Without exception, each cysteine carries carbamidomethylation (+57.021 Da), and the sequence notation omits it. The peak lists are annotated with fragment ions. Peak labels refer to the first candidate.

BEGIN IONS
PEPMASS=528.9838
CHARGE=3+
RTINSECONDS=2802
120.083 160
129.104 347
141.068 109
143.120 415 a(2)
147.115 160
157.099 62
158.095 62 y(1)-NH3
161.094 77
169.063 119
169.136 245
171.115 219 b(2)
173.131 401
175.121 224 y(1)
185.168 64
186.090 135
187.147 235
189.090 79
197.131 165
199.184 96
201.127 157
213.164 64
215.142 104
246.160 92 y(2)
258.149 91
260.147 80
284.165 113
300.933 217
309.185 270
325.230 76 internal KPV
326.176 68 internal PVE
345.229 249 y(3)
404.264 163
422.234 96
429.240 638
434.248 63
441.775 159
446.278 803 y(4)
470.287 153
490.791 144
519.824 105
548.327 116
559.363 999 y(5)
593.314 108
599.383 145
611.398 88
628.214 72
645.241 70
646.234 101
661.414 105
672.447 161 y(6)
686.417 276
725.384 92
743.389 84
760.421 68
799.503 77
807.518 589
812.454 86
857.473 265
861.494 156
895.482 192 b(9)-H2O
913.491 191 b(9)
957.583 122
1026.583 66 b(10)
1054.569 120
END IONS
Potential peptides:
#1 AVMKPVEGTILTVAR: 99%
PTMs: none
Chemical formula: C70H125N19O20S
Calculated mass: 1583.9069 Da
Precursor mass error: +14.3 ppm
Share of listed intensity explained: 33%
Bond coverage: 7 of 14
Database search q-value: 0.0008
Observed mass: 1583.930 Da
Order not shown by the fragments: A1-V2, M3-T9
Probably mixed in: VGTLSPEILK, 2+, precursor 528.83. Ions: 147.115: y(1); 157.099: b(2); 258.149: b(3); 599.383: y(5); 686.417: y(6); 799.503: y(7)

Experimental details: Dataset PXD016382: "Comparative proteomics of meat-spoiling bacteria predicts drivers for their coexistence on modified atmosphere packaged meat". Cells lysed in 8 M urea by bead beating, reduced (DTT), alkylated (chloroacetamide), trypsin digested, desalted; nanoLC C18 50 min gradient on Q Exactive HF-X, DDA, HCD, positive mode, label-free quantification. Cleavage enzyme: trypsin. Mass spectrometer: Q Exactive HF-X. Fragmentation method: HCD.